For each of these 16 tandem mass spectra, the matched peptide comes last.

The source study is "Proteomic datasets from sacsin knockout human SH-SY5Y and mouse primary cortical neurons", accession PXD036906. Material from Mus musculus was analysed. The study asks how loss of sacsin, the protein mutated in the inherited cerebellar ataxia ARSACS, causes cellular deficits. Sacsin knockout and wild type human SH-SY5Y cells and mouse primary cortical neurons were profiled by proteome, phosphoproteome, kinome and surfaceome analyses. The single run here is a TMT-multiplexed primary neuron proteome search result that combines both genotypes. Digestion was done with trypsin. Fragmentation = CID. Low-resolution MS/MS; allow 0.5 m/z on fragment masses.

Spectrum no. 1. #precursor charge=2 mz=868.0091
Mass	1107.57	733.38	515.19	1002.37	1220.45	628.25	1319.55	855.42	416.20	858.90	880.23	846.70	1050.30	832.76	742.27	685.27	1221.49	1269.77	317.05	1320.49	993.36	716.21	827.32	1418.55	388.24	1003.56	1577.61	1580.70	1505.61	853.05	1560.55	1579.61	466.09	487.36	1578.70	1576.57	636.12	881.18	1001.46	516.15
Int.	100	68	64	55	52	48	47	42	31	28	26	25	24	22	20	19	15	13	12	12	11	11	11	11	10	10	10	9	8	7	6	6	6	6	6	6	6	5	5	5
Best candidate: [TMT6plex]-SVVIGGLFPGIQYR
How sure: secure
Not ruled out: none close
Mods: a TMT 6/10/11-plex tag on the N-terminus
Monoisotopic mass: 1734.0031 Da
Observed mass: 1734.004 Da
Peak identities:
- 466.09: y3 +QYR
- 636.12: y5 +GI
- 733.38: y6 +P
- 880.23: y7 +F
- 993.36: y8 +L
- 1050.30: y9 +G
- 1107.57: y10 +G
- 1220.45: y11 +I
- 1319.55: y12 +V
- 1418.55: y13 +V
- 317.05: b1 +[TMT6plex]-S
- 416.20: b2 +V
- 515.19: b3 +V
- 628.25: b4 +I
- 685.27: b5 +G
- 742.27: b6 +G
- 855.42: b7 +L
- 1002.37: b8 +F
- 1269.77: b11 +PGI
- 1560.55: b13 +QY
- 716.21: y6-NH3
- 388.24: a2
- 487.36: a3
- 827.32: a7
- 858.90: parent-H2O++
- 516.15: b3 isotope
- 881.18: y7 isotope
- 1003.56: b8 isotope
- 1221.49: y11 isotope
- 1320.49: y12 isotope

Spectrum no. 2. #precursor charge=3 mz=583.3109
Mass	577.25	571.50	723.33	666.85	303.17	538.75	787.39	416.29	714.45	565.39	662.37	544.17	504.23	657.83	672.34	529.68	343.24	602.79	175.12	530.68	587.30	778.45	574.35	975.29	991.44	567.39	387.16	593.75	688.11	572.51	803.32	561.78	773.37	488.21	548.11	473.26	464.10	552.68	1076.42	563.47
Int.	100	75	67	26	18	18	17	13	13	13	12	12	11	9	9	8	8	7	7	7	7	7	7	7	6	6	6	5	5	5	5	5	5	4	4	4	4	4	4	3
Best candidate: [TMT6plex]-LPFTDGDTQQLQR
How sure: secure
Not ruled out: none close
Mods: a TMT 6/10/11-plex tag on the N-terminus
Monoisotopic mass: 1746.9104 Da
Observed mass: 1746.911 Da
Peak identities:
- 175.12: y1 +R
- 303.17: y2 +Q
- 416.29: y3 +L
- 544.17: y4 +Q
- 672.34: y5 +Q
- 773.37: y6 +T
- 387.16: y6++
- 473.26: y8++ +GD
- 343.24: b1 +[TMT6plex]-L
- 587.30: b3 +PF
- 803.32: b5 +TD
- 488.21: b7++ +GD
- 1076.42: b8 +T
- 538.75: b8++
- 602.79: b9++ +Q
- 666.85: b10++ +Q
- 723.33: b11++ +L
- 787.39: b12++ +Q
- 529.68: b8-H2O++
- 593.75: b9-H2O++
- 657.83: b10-H2O++
- 714.45: b11-H2O++
- 778.45: b12-H2O++
- 577.25: parent-H2O+++

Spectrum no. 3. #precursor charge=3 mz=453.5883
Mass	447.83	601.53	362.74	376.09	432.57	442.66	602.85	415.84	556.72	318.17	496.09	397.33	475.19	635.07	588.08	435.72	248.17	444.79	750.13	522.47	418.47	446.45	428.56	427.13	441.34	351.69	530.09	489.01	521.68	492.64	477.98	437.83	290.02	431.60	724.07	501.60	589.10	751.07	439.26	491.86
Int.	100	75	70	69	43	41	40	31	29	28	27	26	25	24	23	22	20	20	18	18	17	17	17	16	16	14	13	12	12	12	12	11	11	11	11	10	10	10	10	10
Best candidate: [TMT6plex]-EHLDC[Carbamidomethyl]VK[TMT6plex]
How sure: probable
Not ruled out: none close
Mods: a TMT 6/10/11-plex tag on the N-terminus, carbamidomethylation on C5 and a TMT 6/10/11-plex tag on K7
Monoisotopic mass: 1357.7430 Da
Observed mass: 1357.743 Da
Peak identities:
- 376.09: y1 +K[TMT6plex]
- 475.19: y2 +V
- 318.17: y3++ +C[Carbamidomethyl]
- 432.57: y5++ +LD
- 496.09: b2 +[TMT6plex]-EH
- 362.74: b4++ +LD
- 442.66: b5++ +C[Carbamidomethyl]

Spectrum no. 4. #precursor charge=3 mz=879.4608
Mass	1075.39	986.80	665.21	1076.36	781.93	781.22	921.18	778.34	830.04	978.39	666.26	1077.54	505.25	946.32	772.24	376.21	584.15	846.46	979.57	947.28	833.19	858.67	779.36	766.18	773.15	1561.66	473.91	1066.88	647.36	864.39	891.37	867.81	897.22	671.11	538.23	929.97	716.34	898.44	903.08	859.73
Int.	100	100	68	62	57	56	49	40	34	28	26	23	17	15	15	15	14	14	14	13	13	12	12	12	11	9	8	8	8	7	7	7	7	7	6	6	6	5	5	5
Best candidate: [TMT6plex]-MTANSVLEPGNSEVSLIC[Carbamidomethyl]EK[TMT6plex]
How sure: secure
Not ruled out: none close
Mods: a TMT 6/10/11-plex tag on the N-terminus, carbamidomethylation on C18 and a TMT 6/10/11-plex tag on K20
Monoisotopic mass: 2635.3603 Da
Observed mass: 2635.361 Da
Peak identities:
- 376.21: y1 +K[TMT6plex]
- 505.25: y2 +E
- 665.21: y3 +C[Carbamidomethyl]
- 778.34: y4 +I
- 891.37: y5 +L
- 978.39: y6 +S
- 1077.54: y7 +V
- 1561.66: y12
- 781.22: y12++
- 833.19: b6
- 946.32: b7 +L
- 1075.39: b8 +E
- 538.23: b8++
- 830.04: b14++
- 929.97: b16++ +SL
- 986.80: b17++ +I
- 1066.88: b18++ +C[Carbamidomethyl]
- 772.24: y12-H2O++
- 864.39: b15-H2O++
- 921.18: b16-H2O++
- 666.26: y3 isotope
- 779.36: y4 isotope
- 979.57: y6 isotope
- 1076.36: b8 isotope

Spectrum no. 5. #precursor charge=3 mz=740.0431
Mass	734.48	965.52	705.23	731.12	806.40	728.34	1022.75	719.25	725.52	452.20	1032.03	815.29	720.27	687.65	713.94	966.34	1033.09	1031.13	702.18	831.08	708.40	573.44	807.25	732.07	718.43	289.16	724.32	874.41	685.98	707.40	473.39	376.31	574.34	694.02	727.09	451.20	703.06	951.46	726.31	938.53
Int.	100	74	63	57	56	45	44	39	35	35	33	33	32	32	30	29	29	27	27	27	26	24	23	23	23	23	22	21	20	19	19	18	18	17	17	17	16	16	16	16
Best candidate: [TMT6plex]-LETLEQENSELERENR
How sure: secure
Not ruled out: none close
Mods: a TMT 6/10/11-plex tag on the N-terminus
Monoisotopic mass: 2217.1076 Da
Observed mass: 2217.107 Da
Peak identities:
- 289.16: y2 +NR
- 473.39: y7++
- 874.41: y14++
- 938.53: y15++ +E
- 815.29: b5
- 965.52: b14++
- 1022.75: b15++ +N
- 573.44: b3 or y9++
- 702.18: y11++ or b10++

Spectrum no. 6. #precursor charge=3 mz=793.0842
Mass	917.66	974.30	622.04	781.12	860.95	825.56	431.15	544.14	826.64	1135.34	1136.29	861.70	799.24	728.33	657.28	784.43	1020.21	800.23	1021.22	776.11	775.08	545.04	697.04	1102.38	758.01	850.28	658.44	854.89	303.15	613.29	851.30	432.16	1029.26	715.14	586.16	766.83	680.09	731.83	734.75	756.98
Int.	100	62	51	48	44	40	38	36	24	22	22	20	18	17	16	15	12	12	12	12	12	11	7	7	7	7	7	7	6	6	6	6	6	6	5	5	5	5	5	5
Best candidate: [TMT6plex]-NLETYGLDPC[Carbamidomethyl]SVAAILQQR
How sure: secure
Not ruled out: none close
Mods: a TMT 6/10/11-plex tag on the N-terminus and carbamidomethylation on C10
Monoisotopic mass: 2376.2310 Da
Observed mass: 2376.231 Da
Peak identities:
- 303.15: y2 +QR
- 431.15: y3 +Q
- 544.14: y4 +L
- 657.28: y5 +I
- 728.33: y6 +A
- 799.24: y7 +A
- 622.04: y11++
- 586.16: b3 +[TMT6plex]-NLE
- 850.28: b5 +TY
- 1020.21: b7 +GL
- 1135.34: b8 +D
- 825.56: b13++
- 860.95: b14++ +A
- 917.66: b15++ +I
- 974.30: b16++ +L
- 781.12: b12-H2O++ or y7-H2O
- 432.16: y3 isotope
- 545.04: y4 isotope
- 658.44: y5 isotope

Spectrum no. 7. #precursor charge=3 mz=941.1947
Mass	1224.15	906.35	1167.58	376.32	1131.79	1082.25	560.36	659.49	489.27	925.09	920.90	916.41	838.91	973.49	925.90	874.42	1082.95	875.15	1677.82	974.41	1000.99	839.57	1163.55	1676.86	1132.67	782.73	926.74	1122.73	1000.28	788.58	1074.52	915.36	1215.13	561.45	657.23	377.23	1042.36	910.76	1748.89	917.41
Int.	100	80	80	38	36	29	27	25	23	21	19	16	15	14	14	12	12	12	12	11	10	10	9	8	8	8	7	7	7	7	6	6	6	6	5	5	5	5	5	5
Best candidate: [TMT6plex]-IGQGASGTVYTALDIATGQEVAIK[TMT6plex]
How sure: probable
Not ruled out: none close
Mods: a TMT 6/10/11-plex tag on the N-terminus and a TMT 6/10/11-plex tag on K24
Monoisotopic mass: 2820.5639 Da
Observed mass: 2820.562 Da
Peak identities:
- 376.32: y1 +K[TMT6plex]
- 489.27: y2 +I
- 560.36: y3 +A
- 659.49: y4 +V
- 788.58: y5 +E
- 916.41: y6 +Q
- 973.49: y7 +G
- 1000.28: b9
- 1163.55: b10 +Y
- 782.73: b14++
- 1676.86: b15 +I
- 838.91: b15++
- 874.42: b16++ +A
- 925.09: b17++ +T
- 1082.25: b20++ +GQE
- 1131.79: b21++ +V
- 1167.58: b22++ +A
- 1224.15: b23++ +I
- 1122.73: b21-H2O++
- 377.23: y1 isotope
- 561.45: y3 isotope
- 917.41: y6 isotope
- 974.41: y7 isotope

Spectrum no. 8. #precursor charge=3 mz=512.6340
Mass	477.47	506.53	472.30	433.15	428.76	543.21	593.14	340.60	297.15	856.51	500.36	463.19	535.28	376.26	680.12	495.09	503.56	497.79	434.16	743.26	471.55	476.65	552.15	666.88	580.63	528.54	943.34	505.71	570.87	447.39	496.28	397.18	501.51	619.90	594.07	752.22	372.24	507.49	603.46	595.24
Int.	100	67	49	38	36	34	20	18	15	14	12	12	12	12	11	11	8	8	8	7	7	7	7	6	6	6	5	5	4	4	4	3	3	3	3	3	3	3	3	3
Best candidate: [TMT6plex]-EIVTALSC[Carbamidomethyl]GK[TMT6plex]
How sure: secure
Not ruled out: none close
Mods: a TMT 6/10/11-plex tag on the N-terminus, carbamidomethylation on C8 and a TMT 6/10/11-plex tag on K10
Monoisotopic mass: 1534.8795 Da
Observed mass: 1534.880 Da
Peak identities:
- 376.26: y1 +K[TMT6plex]
- 433.15: y2 +G
- 593.14: y3 +C[Carbamidomethyl]
- 297.15: y3++
- 680.12: y4 +S
- 340.60: y4++
- 397.18: y5++ +L
- 743.26: b5
- 372.24: b5++
- 856.51: b6 +L
- 428.76: b6++
- 943.34: b7 +S
- 552.15: b8++ +C[Carbamidomethyl]
- 463.19: b7-H2O++
- 543.21: a3
- 472.30: b7++ or b2
- 506.53: parent-H2O+++
- 434.16: y2 isotope
- 594.07: y3 isotope

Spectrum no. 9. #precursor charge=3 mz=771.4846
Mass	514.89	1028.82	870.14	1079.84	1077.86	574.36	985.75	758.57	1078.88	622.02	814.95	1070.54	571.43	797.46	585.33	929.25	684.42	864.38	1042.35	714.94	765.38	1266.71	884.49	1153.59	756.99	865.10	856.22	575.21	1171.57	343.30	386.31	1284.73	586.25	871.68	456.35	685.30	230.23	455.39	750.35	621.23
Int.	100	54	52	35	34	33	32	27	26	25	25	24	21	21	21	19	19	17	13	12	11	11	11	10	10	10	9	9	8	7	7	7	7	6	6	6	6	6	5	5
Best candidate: [TMT6plex]-LLEVLSGETLPK[TMT6plex]PTK[TMT6plex]
How sure: secure
Not ruled out: none close
Mods: a TMT 6/10/11-plex tag on the N-terminus, a TMT 6/10/11-plex tag on K12 and a TMT 6/10/11-plex tag on K15
Monoisotopic mass: 2311.4335 Da
Observed mass: 2311.432 Da
Peak identities:
- 574.36: y3 +PTK[TMT6plex]
- 1028.82: y5 +PK[TMT6plex]
- 514.89: y5++
- 571.43: y6++ +L
- 622.02: y7++ +T
- 714.94: y9++ +GE
- 758.57: y10++ +S
- 814.95: y11++ +L
- 864.38: y12++ +V
- 929.25: y13++ +E
- 985.75: y14++ +L
- 343.30: b1 +[TMT6plex]-L
- 456.35: b2 +L
- 585.33: b3 +E
- 684.42: b4 +V
- 797.46: b5 +L
- 884.49: b6 +S
- 1070.54: b8 +GE
- 1171.57: b9 +T
- 1284.73: b10 +L
- 870.14: b12++ +PK[TMT6plex]
- 1153.59: b9-H2O
- 1266.71: b10-H2O
- 765.38: parent-H2O+++
- 575.21: y3 isotope
- 685.30: b4 isotope

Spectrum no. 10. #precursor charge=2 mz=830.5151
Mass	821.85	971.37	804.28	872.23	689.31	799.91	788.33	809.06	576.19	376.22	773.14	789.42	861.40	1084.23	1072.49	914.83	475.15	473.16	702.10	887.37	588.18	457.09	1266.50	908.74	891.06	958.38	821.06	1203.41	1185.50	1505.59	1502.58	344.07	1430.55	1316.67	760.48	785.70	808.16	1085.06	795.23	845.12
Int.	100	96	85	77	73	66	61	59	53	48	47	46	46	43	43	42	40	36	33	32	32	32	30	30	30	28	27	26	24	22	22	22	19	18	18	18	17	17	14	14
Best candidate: [TMT6plex]-NLMNAVVLTVK[TMT6plex]
How sure: secure
Not ruled out: none close
Mods: a TMT 6/10/11-plex tag on the N-terminus and a TMT 6/10/11-plex tag on K11
Monoisotopic mass: 1659.0159 Da
Observed mass: 1659.016 Da
Peak identities:
- 376.22: y1 +K[TMT6plex]
- 475.15: y2 +V
- 576.19: y3 +T
- 689.31: y4 +L
- 788.33: y5 +V
- 887.37: y6 +V
- 958.38: y7 +A
- 1072.49: y8 +N
- 1203.41: y9 +M
- 1316.67: y10 +L
- 344.07: b1 +[TMT6plex]-N
- 457.09: b2 +L
- 588.18: b3 +M
- 702.10: b4 +N
- 773.14: b5 +A
- 872.23: b6 +V
- 971.37: b7 +V
- 1185.50: b9 +LT
- 1266.50: b10-H2O
- 821.06: parent-H2O++

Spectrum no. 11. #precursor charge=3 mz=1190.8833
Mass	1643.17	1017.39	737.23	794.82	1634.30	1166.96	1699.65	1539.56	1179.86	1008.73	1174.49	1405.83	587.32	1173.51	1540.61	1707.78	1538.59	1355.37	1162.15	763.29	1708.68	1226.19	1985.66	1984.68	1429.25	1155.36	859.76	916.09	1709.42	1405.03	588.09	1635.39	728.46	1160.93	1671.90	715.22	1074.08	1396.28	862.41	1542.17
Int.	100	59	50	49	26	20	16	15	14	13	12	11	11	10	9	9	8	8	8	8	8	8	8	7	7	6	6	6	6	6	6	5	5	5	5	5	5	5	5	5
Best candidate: [TMT6plex]-NNQETK[TMT6plex]PSDDENSDNSSEC[Carbamidomethyl]VVC[Carbamidomethyl]LSDLR
How sure: probable
Not ruled out: none close
Mods: a TMT 6/10/11-plex tag on the N-terminus, a TMT 6/10/11-plex tag on K6, carbamidomethylation on C19 and carbamidomethylation on C22
Monoisotopic mass: 3569.6252 Da
Observed mass: 3569.628 Da
Peak identities:
- 763.29: y6
- 862.41: y7 +V
- 1538.59: y13
- 715.22: b4
- 1173.51: b6 +TK[TMT6plex]
- 587.32: b6++
- 737.23: b9++ +PSD
- 794.82: b10++ +D
- 916.09: b12++ +EN
- 1017.39: b14++ +SD
- 1074.08: b15++ +N
- 1160.93: b17++ +SS
- 1355.37: b20++ +EC[Carbamidomethyl]V
- 1405.03: b21++ +V
- 1699.65: b11-NH3
- 1008.73: b14-NH3++

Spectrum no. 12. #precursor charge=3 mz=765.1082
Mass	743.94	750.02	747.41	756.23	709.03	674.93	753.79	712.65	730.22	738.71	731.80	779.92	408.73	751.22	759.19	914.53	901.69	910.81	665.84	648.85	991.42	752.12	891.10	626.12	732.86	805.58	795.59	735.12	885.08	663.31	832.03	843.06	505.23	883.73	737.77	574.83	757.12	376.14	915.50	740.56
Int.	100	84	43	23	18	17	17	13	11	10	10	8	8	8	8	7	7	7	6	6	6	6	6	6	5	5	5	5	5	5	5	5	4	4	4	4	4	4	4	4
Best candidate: [TMT6plex]-K[TMT6plex]NDGQFTVIQLVGM[Oxidation]LR
How sure: probable
Not ruled out: none close
Mods: a TMT 6/10/11-plex tag on the N-terminus, a TMT 6/10/11-plex tag on K1 and oxidation on M14
Monoisotopic mass: 2292.3030 Da
Observed mass: 2292.303 Da
Peak identities:
- 408.73: b3++ +[TMT6plex]-K[TMT6plex]ND
- 674.93: b8++
- 731.80: b9++ +I
- 795.59: b10++ +Q
- 901.69: b12++ +LV

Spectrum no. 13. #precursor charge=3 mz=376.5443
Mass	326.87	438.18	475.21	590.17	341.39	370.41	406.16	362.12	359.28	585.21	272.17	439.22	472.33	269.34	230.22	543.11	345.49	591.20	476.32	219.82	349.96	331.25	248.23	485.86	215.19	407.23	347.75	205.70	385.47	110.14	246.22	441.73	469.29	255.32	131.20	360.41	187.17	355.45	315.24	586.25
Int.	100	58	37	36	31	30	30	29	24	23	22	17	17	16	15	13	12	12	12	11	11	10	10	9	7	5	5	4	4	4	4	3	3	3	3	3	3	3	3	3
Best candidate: [TMT6plex]-ELLHC[Carbamidomethyl]AR
How sure: probable
Not ruled out: none close
Mods: a TMT 6/10/11-plex tag on the N-terminus and carbamidomethylation on C5
Monoisotopic mass: 1126.6120 Da
Observed mass: 1126.611 Da
Peak identities:
- 246.22: y2 +AR
- 406.16: y3 +C[Carbamidomethyl]
- 543.11: y4 +H
- 272.17: y4++
- 385.47: y6++ +LL
- 359.28: b1 +[TMT6plex]-E
- 472.33: b2 +L
- 585.21: b3 +L
- 362.12: b4++ +H
- 441.73: b5++ +C[Carbamidomethyl]
- 331.25: a1
- 370.41: parent-H2O+++
- 110.14: immonium H
- 360.41: b1 isotope
- 407.23: y3 isotope
- 586.25: b3 isotope

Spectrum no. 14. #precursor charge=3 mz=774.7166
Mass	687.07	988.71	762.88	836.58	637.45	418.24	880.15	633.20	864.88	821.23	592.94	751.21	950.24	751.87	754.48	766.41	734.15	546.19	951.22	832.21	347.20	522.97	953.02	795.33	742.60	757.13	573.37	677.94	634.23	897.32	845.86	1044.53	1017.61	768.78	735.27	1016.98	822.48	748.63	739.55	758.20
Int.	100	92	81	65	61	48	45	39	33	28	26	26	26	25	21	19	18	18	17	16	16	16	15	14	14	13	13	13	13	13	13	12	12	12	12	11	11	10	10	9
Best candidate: [TMT6plex]-AEGATLSNATGAVESTSQAGDR
How sure: probable
Not ruled out: none close
Mods: a TMT 6/10/11-plex tag on the N-terminus
Monoisotopic mass: 2321.1298 Da
Observed mass: 2321.128 Da
Peak identities:
- 347.20: y3 +GDR
- 418.24: y4 +A
- 546.19: y5 +Q
- 633.20: y6 +S
- 734.15: y7 +T
- 821.23: y8 +S
- 950.24: y9 +E
- 832.21: y17++
- 1044.53: b9
- 637.45: b12++ +TGA
- 687.07: b13++ +V
- 751.21: b14++ +E
- 795.33: b15++ +S
- 845.86: b16++ +T
- 953.02: b18++ +SQ
- 988.71: b19++ +A
- 1016.98: b20++ +G
- 592.94: b11-H2O++
- 677.94: b13-H2O++
- 836.58: b16-H2O++
- 880.15: b17-H2O++
- 768.78: parent-H2O+++
- 634.23: y6 isotope
- 951.22: y9 isotope

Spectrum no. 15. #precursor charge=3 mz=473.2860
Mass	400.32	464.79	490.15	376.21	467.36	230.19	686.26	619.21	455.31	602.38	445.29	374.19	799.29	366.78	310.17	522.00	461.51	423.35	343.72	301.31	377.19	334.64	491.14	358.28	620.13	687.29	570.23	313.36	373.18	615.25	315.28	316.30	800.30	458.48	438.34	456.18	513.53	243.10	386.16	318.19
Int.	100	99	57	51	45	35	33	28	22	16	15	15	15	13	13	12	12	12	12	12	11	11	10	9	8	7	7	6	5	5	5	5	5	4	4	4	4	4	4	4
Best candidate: [TMT6plex]-AQVSALENK[TMT6plex]
How sure: secure
Not ruled out: none close
Mods: a TMT 6/10/11-plex tag on the N-terminus and a TMT 6/10/11-plex tag on K9
Monoisotopic mass: 1416.8342 Da
Observed mass: 1416.836 Da
Peak identities:
- 376.21: y1 +K[TMT6plex]
- 490.15: y2 +N
- 619.21: y3 +E
- 310.17: y3++
- 366.78: y4++ +L
- 615.25: b4
- 686.26: b5 +A
- 343.72: b5++
- 799.29: b6 +L
- 400.32: b6++
- 464.79: b7++ +E
- 522.00: b8++ +N
- 334.64: b5-H2O++
- 467.36: parent-H2O+++
- 377.19: y1 isotope
- 491.14: y2 isotope
- 620.13: y3 isotope
- 687.29: b5 isotope
- 800.30: b6 isotope

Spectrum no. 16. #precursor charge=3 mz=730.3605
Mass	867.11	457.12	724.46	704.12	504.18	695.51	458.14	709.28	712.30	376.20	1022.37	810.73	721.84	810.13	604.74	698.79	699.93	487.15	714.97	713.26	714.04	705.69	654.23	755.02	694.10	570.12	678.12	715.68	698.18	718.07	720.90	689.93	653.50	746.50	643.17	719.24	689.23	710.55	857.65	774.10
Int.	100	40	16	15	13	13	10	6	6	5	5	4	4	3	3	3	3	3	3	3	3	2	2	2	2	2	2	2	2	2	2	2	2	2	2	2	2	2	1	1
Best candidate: [TMT6plex]-VSMEQC[Carbamidomethyl]GGEVQGQIPGRQ
How sure: probable
Not ruled out: none close
Mods: a TMT 6/10/11-plex tag on the N-terminus and carbamidomethylation on C6
Monoisotopic mass: 2188.0568 Da
Observed mass: 2188.060 Da
Peak identities:
- 457.12: y4
- 570.12: y5 +I
- 698.18: y6 +Q
- 867.11: b14++
- 724.46: parent-H2O+++
- 458.14: y4 isotope